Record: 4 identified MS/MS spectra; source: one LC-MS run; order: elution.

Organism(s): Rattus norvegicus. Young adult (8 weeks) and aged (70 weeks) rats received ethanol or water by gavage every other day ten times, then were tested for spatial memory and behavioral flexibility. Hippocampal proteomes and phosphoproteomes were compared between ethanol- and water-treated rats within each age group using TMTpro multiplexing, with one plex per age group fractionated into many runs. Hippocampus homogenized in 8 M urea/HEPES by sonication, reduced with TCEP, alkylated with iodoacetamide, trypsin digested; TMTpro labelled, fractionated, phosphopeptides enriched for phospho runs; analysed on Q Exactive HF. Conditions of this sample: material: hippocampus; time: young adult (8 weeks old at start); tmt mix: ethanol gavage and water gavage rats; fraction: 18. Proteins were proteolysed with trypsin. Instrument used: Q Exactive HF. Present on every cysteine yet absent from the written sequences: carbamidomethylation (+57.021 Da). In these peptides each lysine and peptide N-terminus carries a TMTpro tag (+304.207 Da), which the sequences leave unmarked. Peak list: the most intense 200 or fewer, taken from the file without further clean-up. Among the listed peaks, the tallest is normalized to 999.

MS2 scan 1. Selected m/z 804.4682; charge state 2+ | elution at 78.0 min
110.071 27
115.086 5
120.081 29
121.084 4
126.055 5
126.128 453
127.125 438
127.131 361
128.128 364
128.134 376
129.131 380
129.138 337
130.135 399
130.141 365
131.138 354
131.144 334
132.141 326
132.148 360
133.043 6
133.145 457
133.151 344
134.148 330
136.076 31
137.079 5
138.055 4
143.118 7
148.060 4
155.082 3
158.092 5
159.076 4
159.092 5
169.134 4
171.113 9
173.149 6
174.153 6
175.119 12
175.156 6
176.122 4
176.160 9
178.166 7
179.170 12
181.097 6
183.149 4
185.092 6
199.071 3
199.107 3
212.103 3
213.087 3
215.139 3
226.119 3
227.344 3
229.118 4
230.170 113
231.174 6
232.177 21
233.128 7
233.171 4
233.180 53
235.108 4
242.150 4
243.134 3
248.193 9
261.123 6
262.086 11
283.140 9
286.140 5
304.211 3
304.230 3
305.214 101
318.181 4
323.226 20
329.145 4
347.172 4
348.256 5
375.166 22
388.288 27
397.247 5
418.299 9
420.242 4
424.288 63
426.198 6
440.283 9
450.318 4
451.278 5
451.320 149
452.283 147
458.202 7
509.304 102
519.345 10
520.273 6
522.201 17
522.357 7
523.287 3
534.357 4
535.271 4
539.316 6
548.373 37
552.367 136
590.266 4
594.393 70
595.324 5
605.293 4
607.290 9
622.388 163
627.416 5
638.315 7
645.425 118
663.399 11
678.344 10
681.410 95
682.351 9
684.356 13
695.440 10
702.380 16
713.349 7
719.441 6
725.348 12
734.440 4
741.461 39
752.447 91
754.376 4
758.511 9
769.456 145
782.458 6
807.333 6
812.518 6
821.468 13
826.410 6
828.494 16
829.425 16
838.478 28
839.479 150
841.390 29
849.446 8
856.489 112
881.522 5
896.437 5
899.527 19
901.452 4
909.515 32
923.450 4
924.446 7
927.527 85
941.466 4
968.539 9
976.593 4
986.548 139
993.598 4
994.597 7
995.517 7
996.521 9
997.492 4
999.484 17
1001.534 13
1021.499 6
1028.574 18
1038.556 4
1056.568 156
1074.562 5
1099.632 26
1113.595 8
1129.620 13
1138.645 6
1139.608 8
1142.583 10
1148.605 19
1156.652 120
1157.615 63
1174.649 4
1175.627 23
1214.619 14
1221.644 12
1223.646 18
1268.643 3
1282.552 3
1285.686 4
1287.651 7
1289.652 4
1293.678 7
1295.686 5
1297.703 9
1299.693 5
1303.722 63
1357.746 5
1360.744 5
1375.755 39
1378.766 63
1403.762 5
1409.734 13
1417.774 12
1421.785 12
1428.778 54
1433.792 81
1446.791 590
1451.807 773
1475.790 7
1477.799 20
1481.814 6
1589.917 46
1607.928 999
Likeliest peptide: FGLFSAETK
Confidence: almost certain, 99%
Lower-ranked matches: none found
Elemental formula: C63[13C]14H120N12[15N]4O20
Calculated monoisotopic mass: 1606.9216 Da
Bond coverage: 8 of 8
Fragment annotation: imm(F) (120.081), imm(F) isotope (121.084), reporter ion (126.128), reporter ion (127.125), reporter ion (127.131), reporter ion (128.128), reporter ion (128.134), reporter ion (129.131), reporter ion (129.138), reporter ion (130.135), reporter ion (130.141), reporter ion (131.138), reporter ion (131.144), reporter ion (132.141), reporter ion (132.148), reporter ion (133.145), reporter ion (133.151), reporter ion (134.148), tag ion (305.214), GLF internal (318.181), y5++ (420.242), a1+ (424.288), y1+ (451.320), b1+ (452.283), b2+ (509.304), y2-H2O+ (534.357), y2+ (552.367), a3+ (594.393), b3+ (622.388), y3-H2O+ (663.399), y3+ (681.410), y4-H2O+ (734.440), a4+ (741.461), y4+ (752.447), b4+ (769.456), y5-H2O+ (821.468), a5+ (828.494), b5-H2O+ (838.478), y5+ (839.479), b5+ (856.489), a6+ (899.527), b6-H2O+ (909.515), b6+ (927.527), y6-H2O+ (968.539), y6+ (986.548), a7+ (1028.574), b7-H2O+ (1038.556), b7+ (1056.568), y7+ (1099.632), a8+ (1129.620), y8-H2O+ (1138.645), b8-H2O+ (1139.608), y8+ (1156.652), b8+ (1157.615), precursor+ (1607.928)

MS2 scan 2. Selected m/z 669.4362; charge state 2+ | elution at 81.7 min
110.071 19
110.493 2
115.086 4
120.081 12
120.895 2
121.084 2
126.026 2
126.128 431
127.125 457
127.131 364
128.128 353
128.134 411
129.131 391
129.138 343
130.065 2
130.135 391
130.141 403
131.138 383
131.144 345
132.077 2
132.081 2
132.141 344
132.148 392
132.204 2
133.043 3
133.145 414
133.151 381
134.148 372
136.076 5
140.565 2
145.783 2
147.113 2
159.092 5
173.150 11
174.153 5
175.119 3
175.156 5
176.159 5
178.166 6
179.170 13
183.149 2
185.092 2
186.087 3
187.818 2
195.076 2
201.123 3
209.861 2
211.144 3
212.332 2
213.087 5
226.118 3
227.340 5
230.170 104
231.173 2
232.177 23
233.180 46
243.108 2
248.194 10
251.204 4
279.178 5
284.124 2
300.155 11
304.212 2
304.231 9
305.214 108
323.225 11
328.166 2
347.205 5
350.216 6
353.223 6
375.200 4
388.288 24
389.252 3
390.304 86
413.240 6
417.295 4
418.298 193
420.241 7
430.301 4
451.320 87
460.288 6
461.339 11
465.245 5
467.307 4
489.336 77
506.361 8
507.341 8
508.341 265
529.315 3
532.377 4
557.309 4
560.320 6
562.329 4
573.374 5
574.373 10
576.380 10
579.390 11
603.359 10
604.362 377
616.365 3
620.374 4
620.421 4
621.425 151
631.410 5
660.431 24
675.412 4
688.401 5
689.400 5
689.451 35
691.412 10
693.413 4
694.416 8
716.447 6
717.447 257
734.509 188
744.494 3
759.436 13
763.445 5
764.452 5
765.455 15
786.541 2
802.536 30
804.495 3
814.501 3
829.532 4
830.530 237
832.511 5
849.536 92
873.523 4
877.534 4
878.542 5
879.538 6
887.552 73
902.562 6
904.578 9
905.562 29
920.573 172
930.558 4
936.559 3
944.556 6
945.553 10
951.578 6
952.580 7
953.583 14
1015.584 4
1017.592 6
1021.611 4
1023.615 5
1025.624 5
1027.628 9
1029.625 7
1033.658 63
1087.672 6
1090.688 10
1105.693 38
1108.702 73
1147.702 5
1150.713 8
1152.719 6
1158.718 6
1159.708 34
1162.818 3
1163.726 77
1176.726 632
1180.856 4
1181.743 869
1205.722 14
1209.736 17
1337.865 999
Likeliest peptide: LADLLGK
Confidence: almost certain, 99%
Lower-ranked matches: none found
Elemental formula: C49[13C]14H110N10[15N]4O16
Calculated monoisotopic mass: 1336.8575 Da
Bond coverage: 6 of 6
Fragment annotation: reporter ion (126.128), reporter ion (127.125), reporter ion (127.131), reporter ion (128.128), reporter ion (128.134), reporter ion (129.131), reporter ion (129.138), reporter ion (130.135), reporter ion (130.141), reporter ion (131.138), reporter ion (131.144), reporter ion (132.141), reporter ion (132.148), reporter ion (133.145), reporter ion (133.151), reporter ion (134.148), ADL internal (300.155), tag ion (305.214), a1+ (390.304), ADLL internal (413.240), b1+ (418.298), y1+ (451.320), a2+ (461.339), b2+ (489.336), y2+ (508.341), b3+ (604.362), y3+ (621.425), precursor-H2O++ (660.431), a4+ (689.451), b4+ (717.447), y4+ (734.509), a5+ (802.536), b5+ (830.530), y5-NH3+ (832.511), y5+ (849.536), b6+ (887.552), y6-H2O+ (902.562), y6+ (920.573), precursor+ (1337.865)

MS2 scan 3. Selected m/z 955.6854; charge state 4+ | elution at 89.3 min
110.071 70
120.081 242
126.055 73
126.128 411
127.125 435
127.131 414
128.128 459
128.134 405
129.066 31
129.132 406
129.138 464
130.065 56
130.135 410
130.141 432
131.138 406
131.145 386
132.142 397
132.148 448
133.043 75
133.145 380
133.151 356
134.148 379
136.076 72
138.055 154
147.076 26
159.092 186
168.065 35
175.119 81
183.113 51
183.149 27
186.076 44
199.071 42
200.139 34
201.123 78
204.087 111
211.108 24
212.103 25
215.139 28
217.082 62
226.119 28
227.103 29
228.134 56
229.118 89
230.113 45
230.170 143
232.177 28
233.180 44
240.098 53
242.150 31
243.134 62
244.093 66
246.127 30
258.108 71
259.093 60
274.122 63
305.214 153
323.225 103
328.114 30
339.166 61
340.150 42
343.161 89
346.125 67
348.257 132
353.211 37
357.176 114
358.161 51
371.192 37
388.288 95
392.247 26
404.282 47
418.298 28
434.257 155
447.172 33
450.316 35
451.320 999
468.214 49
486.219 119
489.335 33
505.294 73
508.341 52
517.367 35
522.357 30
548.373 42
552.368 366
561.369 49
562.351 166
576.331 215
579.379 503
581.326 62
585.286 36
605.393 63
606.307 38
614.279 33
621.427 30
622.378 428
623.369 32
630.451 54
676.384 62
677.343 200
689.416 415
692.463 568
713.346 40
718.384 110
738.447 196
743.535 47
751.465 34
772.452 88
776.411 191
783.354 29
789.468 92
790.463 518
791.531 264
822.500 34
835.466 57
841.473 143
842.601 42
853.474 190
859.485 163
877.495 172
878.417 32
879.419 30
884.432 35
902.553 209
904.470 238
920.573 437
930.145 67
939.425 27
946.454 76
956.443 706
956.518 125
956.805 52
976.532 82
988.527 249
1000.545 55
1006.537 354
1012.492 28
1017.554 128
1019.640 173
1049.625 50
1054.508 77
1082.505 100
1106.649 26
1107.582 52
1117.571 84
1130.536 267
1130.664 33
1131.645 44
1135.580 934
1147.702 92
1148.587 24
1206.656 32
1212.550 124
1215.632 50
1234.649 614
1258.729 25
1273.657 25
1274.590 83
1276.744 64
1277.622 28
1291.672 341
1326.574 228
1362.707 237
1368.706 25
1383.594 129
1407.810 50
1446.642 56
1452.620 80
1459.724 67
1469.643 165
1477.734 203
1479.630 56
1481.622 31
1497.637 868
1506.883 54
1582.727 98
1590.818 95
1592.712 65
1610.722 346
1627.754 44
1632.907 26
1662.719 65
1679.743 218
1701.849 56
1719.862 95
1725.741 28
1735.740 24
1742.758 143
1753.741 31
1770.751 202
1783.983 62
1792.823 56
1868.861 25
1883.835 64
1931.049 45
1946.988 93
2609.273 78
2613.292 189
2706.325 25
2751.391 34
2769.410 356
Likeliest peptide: EFHCGFEDGNICLFTQDDTDNFDWTK
Confidence: almost certain, 99%
Lower-ranked matches: none found
Elemental formula: C156[13C]14H241N37[15N]4O55S2
Calculated monoisotopic mass: 3818.7114 Da
Bond coverage: 16 of 25
Fragment annotation: imm(H) (110.071), imm(F) (120.081), reporter ion (126.128), reporter ion (127.125), reporter ion (127.131), reporter ion (128.128), reporter ion (128.134), reporter ion (129.132), reporter ion (129.138), reporter ion (130.135), reporter ion (130.141), reporter ion (131.138), reporter ion (131.145), reporter ion (132.142), reporter ion (132.148), imm(C(cam)) (133.043), reporter ion (133.145), reporter ion (133.151), reporter ion (134.148), imm(W) (159.092), tag ion (305.214), b1+ (434.257), y1+ (451.320), y2+ (552.368), b2+ (581.326), y7-H2O++ (606.307), b3+ (718.384), y3+ (738.447), y4-H2O+ (835.466), y4+ (853.474), b4+ (878.417), b4+ isotope (879.419), y5+ (1000.545), a6+ (1054.508), b6+ (1082.505), b8+ (1326.574), b9+ (1383.594), a10+ (1469.643), b10-H2O+ (1479.630), b10+ (1497.637), a11+ (1582.727), b11-H2O+ (1592.712), b11+ (1610.722), a12+ (1742.758), b12-NH3+ (1753.741), b12+ (1770.751), b13+ (1883.835)
Another precursor seems to contribute: EGDAVQLLCQGDGSPSPEYSFFR, 3+, precursor 955.12. Ions: y1+ (175.119), b4+ (677.343), b5+ (776.411), b6+ (904.470), b7+ (1017.554)

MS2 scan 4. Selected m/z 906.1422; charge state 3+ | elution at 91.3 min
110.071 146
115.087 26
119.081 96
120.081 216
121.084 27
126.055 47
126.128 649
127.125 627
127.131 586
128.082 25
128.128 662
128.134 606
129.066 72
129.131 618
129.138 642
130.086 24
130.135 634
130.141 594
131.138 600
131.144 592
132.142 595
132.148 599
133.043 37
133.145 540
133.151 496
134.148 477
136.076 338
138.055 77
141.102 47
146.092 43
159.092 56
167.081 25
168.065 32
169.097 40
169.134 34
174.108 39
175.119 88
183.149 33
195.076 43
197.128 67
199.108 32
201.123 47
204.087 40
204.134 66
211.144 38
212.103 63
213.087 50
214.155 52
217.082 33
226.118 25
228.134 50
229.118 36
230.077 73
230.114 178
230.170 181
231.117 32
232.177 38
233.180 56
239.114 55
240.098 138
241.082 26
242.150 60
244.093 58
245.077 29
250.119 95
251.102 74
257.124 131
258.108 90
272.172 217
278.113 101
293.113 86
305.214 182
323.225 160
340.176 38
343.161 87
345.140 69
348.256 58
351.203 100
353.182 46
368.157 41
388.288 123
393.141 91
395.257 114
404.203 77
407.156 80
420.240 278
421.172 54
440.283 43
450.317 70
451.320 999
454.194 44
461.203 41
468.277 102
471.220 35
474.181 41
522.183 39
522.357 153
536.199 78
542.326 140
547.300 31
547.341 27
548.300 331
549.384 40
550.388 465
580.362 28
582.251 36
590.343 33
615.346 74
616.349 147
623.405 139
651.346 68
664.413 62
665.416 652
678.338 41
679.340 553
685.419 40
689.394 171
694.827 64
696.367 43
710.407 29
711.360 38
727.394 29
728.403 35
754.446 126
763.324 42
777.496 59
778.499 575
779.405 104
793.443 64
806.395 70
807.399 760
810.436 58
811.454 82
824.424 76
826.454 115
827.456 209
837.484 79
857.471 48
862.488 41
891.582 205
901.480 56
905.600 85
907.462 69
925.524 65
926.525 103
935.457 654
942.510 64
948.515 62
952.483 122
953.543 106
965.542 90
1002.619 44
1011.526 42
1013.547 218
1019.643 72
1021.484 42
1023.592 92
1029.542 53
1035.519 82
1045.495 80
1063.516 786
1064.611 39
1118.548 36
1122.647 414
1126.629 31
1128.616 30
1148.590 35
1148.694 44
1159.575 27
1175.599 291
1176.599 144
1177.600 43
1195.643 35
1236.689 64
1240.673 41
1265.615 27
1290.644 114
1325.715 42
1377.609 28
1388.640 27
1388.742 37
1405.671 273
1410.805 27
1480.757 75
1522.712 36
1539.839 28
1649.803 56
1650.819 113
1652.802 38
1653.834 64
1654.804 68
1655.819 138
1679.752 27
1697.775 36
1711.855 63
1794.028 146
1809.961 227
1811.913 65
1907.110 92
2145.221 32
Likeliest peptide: DQMQQQLNDYEQLLDVK
Confidence: almost certain, 99%
Lower-ranked matches: none found
Elemental formula: C105[13C]14H192N26[15N]4O39S
Calculated monoisotopic mass: 2715.4035 Da
Bond coverage: 15 of 16
Fragment annotation: reporter ion (126.128), reporter ion (127.125), reporter ion (127.131), reporter ion (128.128), reporter ion (128.134), reporter ion (129.131), reporter ion (129.138), reporter ion (130.135), reporter ion (130.141), reporter ion (131.138), reporter ion (131.144), reporter ion (132.142), reporter ion (132.148), reporter ion (133.145), reporter ion (133.151), reporter ion (134.148), imm(Y) (136.076), LD-CO internal (201.123), QL-CO internal (214.155), LN internal (228.134), LD internal (229.118), ND internal (230.077), EQ-CO internal (230.114), EQ-CO internal isotope (231.117), EQ-H2O internal (240.098), QL internal (242.150), QQ internal (257.124), EQ internal (258.108), YE internal (293.113), tag ion (305.214), LND internal (343.161), NDY internal (393.141), b1+ (420.240), YEQ internal (421.172), y1+ (451.320), QLND internal (471.220), NDYE internal (522.183), DYEQ internal (536.199), b2+ (548.300), y2+ (550.388), a3+ (651.346), y3+ (665.416), b3+ (679.340), y4+ (778.499), a4+ (779.405), b4+ (807.399), y11++ (827.456), y5+ (891.582), a5+ (907.462), b5+ (935.457), y6-NH3+ (1002.619), y6+ (1019.643), a6+ (1035.519), b6+ (1063.516), y7+ (1148.694), b7-NH3+ (1159.575), b8+ (1290.644), b9-NH3+ (1388.640), b9+ (1405.671), b11-H2O+ (1679.752), b11+ (1697.775)